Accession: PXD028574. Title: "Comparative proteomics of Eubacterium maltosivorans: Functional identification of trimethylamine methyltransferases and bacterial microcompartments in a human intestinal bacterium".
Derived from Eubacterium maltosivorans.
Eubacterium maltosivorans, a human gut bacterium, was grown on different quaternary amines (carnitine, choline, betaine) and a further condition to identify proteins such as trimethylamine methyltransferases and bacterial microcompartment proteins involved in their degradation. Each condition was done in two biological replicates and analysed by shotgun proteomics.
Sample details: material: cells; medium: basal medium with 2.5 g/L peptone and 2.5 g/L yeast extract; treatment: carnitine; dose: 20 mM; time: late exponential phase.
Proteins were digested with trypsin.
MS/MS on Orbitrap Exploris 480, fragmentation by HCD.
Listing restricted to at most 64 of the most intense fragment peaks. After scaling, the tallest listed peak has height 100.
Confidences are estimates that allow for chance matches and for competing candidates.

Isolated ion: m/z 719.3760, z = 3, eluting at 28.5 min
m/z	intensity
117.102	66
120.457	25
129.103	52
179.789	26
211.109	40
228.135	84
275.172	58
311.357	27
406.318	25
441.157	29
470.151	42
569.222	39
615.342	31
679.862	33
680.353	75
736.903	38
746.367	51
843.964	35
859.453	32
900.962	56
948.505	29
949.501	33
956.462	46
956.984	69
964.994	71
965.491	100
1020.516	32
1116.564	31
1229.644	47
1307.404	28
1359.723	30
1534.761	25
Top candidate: VQQDDVIEIEKLNLEDGAK (0.90)
Mods: none; Elemental formula: C92H154N24O35; Calculated mass: 2155.1008 Da; Taxon: Eubacterium maltosivorans
Peak labels:
117.102	66	n/a
120.457	25	n/a
129.103	52	y(1)-H2O+
179.789	26	n/a
211.109	40	b(2)-NH3+
228.135	84	b(2)+
275.172	58	y(3)+
311.357	27	n/a
406.318	25	n/a
441.157	29	n/a
470.151	42	n/a
569.222	39	b(5)-NH3+
615.342	31	y(11)++
679.862	33	y(12)++
680.353	75	n/a
736.903	38	n/a
746.367	51	y(7)+
843.964	35	n/a
859.453	32	y(8)+
900.962	56	y(16)++
948.505	29	n/a
949.501	33	n/a
956.462	46	n/a
956.984	69	n/a
964.994	71	y(17)++
965.491	100	y(17)++ M+1
1020.516	32	y(18)-NH3++
1116.564	31	n/a
1229.644	47	n/a
1307.404	28	n/a
1359.723	30	n/a
1534.761	25	n/a